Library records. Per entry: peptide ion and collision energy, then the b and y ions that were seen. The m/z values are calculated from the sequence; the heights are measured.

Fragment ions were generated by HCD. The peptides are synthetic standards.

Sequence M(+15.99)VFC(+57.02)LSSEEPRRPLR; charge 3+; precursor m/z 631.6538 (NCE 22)
175.12	4	y1
247.11	20	b2
394.18	11	b3
397.76	12	y6++
462.28	5	y7++
554.21	3	b4
570.32	4	y9++
613.83	16	y10++
667.29	2	b5
670.38	17	y11++
750.39	34	y12++
823.93	100	y13++
859.92	2	b14++
873.46	9	y14++

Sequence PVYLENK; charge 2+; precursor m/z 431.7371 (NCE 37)
147.11	44	y1
197.13	77	b2
261.16	100	y2
360.19	36	b3
390.20	32	y3
473.28	5	b4
503.28	37	y4
666.35	40	y5
765.41	18	y6

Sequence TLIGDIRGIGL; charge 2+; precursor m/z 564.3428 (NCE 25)
132.10	2	y1
189.12	9	y2
215.14	76	b2
302.21	1	y3
328.22	12	b3
359.23	1	y4
385.24	2	b4
413.74	1	b8++
457.28	40	y9++
470.28	2	b9++
498.80	2	b10++
500.27	2	b5
513.82	4	y10++
515.33	4	y5
613.36	1	b6
628.41	11	y6
743.44	9	y7
769.46	2	b7
800.46	81	y8
826.48	2	b8
913.55	100	y9
939.56	8	b9
996.58	2	b10
1026.63	1	y10